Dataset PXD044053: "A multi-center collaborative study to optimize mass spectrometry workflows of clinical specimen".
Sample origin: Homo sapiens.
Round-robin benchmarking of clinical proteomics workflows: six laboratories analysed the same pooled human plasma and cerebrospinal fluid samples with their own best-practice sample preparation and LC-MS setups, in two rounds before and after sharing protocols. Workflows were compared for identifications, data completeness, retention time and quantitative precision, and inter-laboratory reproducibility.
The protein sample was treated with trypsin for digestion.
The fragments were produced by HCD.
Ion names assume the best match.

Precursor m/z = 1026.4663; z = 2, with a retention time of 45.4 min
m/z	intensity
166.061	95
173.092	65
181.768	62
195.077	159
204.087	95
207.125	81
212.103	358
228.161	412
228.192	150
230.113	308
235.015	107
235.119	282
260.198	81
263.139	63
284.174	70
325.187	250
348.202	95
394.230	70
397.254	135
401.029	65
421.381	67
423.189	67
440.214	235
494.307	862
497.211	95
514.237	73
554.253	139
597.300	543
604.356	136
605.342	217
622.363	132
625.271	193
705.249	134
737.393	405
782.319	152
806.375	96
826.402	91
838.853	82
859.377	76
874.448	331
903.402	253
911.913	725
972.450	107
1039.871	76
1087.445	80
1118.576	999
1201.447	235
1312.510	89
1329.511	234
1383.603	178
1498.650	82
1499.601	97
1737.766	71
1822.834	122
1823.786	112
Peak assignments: 260.198 (y2 +LK), 397.254 (y3 +H), 494.307 (y4 +P), 622.363 (y5 +Q), 737.393 (y6 +D), 874.448 (y7 +H), 1118.576 (y9 +PF), 1383.603 (y11 +NC(+47.98)), 1498.650 (y12 +D), 806.375 (y13^2 +L), 1822.834 (y15 +PN), 911.913 (y15^2), 230.113 (b2 +TQ), 605.342 (y5-NH3), 903.402 (y15-NH3^2), 212.103 (b2-H2O), 207.125 (int. PH-CO), 235.119 (int. PH), 325.187 (int. PNL), 348.202 (int. PHL), 440.214 (int. PNLD), 497.211 (int. PFHD), 554.253 (int. PNLDN), 625.271 (int. PFHDQ), 705.249 (int. PNLDNC(+47.98))
Candidate sequences:
* TQPNLDNC(+47.98)PFHDQPHLK 0.90
Formula: C87H130N26O30S; Share of listed intensity explained: 64%; Bonds covered: 11 of 16; Species: Homo sapiens; Residues whose order the peaks leave open: T1-Q2, P3-N4, N7-C8, P9-F10, L16-K17